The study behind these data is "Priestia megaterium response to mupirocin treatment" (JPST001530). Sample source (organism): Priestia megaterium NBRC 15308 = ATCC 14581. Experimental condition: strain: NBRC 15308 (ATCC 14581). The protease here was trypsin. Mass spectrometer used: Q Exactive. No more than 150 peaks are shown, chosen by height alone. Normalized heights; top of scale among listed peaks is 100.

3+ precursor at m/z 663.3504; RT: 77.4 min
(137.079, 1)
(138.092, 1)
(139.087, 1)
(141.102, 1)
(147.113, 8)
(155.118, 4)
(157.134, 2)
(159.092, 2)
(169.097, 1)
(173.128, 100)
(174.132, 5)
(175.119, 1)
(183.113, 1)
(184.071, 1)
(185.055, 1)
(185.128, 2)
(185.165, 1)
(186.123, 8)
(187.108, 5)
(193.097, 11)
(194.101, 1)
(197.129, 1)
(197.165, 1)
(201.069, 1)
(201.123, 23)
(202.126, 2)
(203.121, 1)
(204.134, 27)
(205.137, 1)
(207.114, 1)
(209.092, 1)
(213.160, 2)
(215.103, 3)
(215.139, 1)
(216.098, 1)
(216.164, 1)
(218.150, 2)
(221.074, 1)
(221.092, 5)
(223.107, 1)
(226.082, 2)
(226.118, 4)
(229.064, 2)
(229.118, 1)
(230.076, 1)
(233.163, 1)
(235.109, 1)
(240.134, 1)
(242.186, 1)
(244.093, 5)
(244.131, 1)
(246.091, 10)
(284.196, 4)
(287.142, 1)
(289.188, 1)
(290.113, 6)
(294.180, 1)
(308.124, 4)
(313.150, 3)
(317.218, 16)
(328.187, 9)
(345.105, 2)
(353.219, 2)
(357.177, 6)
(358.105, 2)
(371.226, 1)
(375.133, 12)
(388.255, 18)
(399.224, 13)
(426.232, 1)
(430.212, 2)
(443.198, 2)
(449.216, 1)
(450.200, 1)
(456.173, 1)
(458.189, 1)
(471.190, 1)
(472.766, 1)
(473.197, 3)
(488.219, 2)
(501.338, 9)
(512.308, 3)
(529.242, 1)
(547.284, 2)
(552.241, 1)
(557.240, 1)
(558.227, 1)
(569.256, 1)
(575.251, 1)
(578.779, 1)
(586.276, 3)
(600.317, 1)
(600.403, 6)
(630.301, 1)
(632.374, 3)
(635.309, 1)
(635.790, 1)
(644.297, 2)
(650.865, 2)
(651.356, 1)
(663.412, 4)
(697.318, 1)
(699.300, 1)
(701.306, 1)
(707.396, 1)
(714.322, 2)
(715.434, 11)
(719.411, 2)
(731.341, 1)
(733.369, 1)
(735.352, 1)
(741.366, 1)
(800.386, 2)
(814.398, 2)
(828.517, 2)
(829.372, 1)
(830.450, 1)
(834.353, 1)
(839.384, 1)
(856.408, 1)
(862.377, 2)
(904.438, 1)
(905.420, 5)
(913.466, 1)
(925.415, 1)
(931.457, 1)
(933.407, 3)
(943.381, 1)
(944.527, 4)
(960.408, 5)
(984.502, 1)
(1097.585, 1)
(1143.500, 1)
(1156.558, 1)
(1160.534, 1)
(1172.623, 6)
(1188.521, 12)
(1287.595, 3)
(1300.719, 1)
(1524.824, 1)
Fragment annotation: 147.113 -> y1, 204.134 -> y2, 317.218 -> y3, 388.255 -> y4, 501.338 -> y5, 600.403 -> y6, 715.434 -> y7, 828.517 -> y8, 1172.623 -> y11, 1300.719 -> y12, 650.865 -> y12^2, 707.396 -> y13^2, 201.123 -> b2, 575.251 -> b5, 931.457 -> b8, 1160.534 -> b10, 186.123 -> y2-18, 187.108 -> y2-17, 371.226 -> y4-17, 1524.824 -> y14-18, 183.113 -> b2-18, 557.240 -> b5-18, 558.227 -> b5-17, 1143.500 -> b10-17, 735.352 -> b13-18^2, 173.128 -> a2, 157.134 -> int. IA-28, 185.128 -> int. IA, 185.165 -> int. VI-28, 213.160 -> int. VI, 215.103 -> int. DV, 216.098 -> int. NE-28, 226.082 -> int. NE-18, 229.118 -> int. DI, 230.076 -> int. DN, 242.186 -> int. LK, 244.093 -> int. NE, 244.131 -> int. KD, 246.091 -> int. MN, 284.196 -> int. VIA, 328.187 -> int. IDV, 345.105 -> int. DND, 357.177 -> int. NEL, 375.133 -> int. MNE, 399.224 -> int. DVIA, 458.189 -> int. DNDI, 473.197 -> int. KDND, 488.219 -> int. MNEL, 174.132 -> a2 isotope, 202.126 -> b2 isotope, 205.137 -> y2 isotope
Likeliest peptide: TVMNELKDNDIDVIAIGK
Probability correct: 99%
PTMs: none
Elemental formula: C85H146N22O30S
Explained intensity: 68%
Backbone bonds with an ion: 13 of 17
Source protein: Phosphopentomutase (deoB, A0A0B6AKT0)
Protein positions: 224-241
Order not fixed by the main ion series: T1-V2, M3-E5, N9-D10
Probable co-eluting peptide: VHEGEFYALPQSPQIFK (3+), giving 294.180 -> y2, 552.241 -> b5, 632.374 -> y5, 719.411 -> y6, 862.377 -> b7, 933.407 -> b8